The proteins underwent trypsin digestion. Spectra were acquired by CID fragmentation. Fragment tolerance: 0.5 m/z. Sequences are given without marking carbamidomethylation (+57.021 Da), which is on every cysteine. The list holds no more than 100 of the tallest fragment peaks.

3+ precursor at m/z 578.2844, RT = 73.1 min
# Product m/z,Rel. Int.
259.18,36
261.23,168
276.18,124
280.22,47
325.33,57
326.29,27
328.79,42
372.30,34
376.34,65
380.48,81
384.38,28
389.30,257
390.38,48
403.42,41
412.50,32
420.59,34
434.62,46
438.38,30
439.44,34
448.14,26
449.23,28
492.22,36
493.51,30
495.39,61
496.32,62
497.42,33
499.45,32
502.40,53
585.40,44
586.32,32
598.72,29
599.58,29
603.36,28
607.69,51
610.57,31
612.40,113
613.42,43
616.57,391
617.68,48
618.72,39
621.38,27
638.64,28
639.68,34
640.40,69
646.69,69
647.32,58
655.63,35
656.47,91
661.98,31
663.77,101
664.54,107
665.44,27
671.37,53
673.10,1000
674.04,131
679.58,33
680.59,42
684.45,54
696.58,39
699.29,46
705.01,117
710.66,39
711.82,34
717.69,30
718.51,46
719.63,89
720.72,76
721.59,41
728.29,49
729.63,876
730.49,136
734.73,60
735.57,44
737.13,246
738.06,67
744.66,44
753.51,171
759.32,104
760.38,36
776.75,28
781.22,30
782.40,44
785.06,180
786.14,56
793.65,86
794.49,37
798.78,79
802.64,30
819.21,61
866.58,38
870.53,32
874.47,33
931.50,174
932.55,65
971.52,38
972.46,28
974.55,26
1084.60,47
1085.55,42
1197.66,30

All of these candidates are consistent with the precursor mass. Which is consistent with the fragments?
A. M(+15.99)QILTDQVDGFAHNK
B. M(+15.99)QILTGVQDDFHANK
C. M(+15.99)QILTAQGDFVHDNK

Answer: C (M(+15.99)QILTAQGDFVHDNK). Matched b and y ion counts: 11 for A, 12 for B and 20 for C.

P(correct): 0.99
Marked peaks:
m/z 259.18: b2-17
m/z 261.23: y2
m/z 276.18: b2
m/z 376.34: y3
m/z 380.48: y6(2+)
m/z 389.30: b3
m/z 390.38: b3 13C
m/z 496.32: y4-17
m/z 502.40: b4
m/z 585.40: b5-18
m/z 603.36: b5
m/z 612.40: y5
m/z 613.42: y5 13C
m/z 616.57: y11(2+)
m/z 656.47: b6-18
m/z 673.10: y12(2+)
m/z 729.63: y13(2+)
m/z 737.13: b13(2+)
m/z 759.32: y6
m/z 760.38: y6 13C
m/z 785.06: b14-18(2+) or y14-17(2+)
m/z 793.65: y14(2+)
m/z 874.47: y7
m/z 931.50: y8
m/z 932.55: y8 13C
m/z 974.55: b9